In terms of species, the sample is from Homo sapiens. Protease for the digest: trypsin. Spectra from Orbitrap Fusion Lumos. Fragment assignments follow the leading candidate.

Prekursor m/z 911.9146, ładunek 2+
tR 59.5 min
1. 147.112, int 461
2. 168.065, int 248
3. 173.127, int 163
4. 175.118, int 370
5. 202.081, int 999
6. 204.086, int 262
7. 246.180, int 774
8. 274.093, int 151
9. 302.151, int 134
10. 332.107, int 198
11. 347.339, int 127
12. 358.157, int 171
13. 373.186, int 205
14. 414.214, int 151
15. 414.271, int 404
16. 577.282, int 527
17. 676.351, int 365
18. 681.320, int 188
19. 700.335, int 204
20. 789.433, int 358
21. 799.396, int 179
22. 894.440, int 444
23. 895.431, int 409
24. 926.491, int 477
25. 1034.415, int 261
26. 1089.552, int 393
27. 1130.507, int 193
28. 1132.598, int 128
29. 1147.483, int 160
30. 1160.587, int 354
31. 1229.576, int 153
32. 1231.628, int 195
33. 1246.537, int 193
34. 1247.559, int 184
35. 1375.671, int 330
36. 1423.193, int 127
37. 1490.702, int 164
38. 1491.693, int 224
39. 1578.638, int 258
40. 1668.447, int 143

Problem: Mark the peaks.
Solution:
147.112 y1
246.180 y2
577.282 y5
676.351 y6
789.433 y7
926.491 y8
1089.552 y9
1160.587 y10
1231.628 y11
1375.671 y13
1490.702 y14
202.081 b2
1147.483 b11
1246.537 b12
332.107 int(SED)
414.214 int(YHL)
1491.693 y14 isotope

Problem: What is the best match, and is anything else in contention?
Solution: SNMDGSAAYHLVSEDVK (99%)

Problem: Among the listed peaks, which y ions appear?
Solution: y1, y2, y5, y6, y7, y8, y9, y10, y11, y13 and y14.